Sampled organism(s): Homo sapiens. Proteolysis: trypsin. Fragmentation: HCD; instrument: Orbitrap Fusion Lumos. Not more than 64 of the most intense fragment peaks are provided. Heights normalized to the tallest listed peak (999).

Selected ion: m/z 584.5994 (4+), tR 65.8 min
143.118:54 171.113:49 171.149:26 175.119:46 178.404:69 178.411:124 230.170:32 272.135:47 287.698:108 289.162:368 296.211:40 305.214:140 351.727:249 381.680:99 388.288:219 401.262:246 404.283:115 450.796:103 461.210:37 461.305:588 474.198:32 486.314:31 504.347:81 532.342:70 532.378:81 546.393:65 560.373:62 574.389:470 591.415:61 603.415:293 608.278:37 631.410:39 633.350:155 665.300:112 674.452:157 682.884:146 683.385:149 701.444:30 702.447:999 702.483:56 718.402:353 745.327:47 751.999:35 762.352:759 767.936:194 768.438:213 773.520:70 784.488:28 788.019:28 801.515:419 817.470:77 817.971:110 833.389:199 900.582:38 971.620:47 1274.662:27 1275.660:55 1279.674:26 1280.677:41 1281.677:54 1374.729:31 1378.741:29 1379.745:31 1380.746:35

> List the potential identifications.
[TMTpro]-VGLQVVAVK[TMTpro]APGFGDNR
Probability correct: 0.99

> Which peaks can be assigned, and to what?
702.45 (b4); 762.35 (y7); 461.31 (b2); 574.39 (b3); 801.52 (b5); 289.16 (y2); 718.40 (y11++); 603.42 (internal AVK[TMTpro]); 768.44 (y12++ 13C); 833.39 (y8); 767.94 (y12++); 674.45 (a4); 633.35 (y9++); 683.39 (y10++ 13C); 682.88 (y10++); 305.21 (tag ion); 404.28 (b1); 665.30 (y6); 817.97 (y13++ 13C); 381.68 (y7++); 504.35 (internal K[TMTpro]A); 532.38 (internal VK[TMTpro]); 817.47 (y13++); 773.52 (a5); 546.39 (a3); 702.48 (internal VAVK[TMTpro]); 143.12 (internal GL-CO); 171.11 (internal GL); 272.14 (y2-NH3); 745.33 (y7-NH3); 971.62 (b7); 175.12 (y1); 900.58 (b6); 461.21 (y4); 608.28 (y5); 752.00 (b9++); 474.20 (internal PGFGD); 784.49 (b5-NH3)

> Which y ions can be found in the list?
y1, y2, y4, y5, y6, y7, y8, y9, y10, y11, y12 and y13.

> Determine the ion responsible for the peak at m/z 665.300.
The ion y6 gives the peak at m/z 665.300; it corresponds to the last 6 residues (GFGDNR), charge 1+.

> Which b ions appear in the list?
b1, b2, b3, b4, b5, b6, b7 and b9.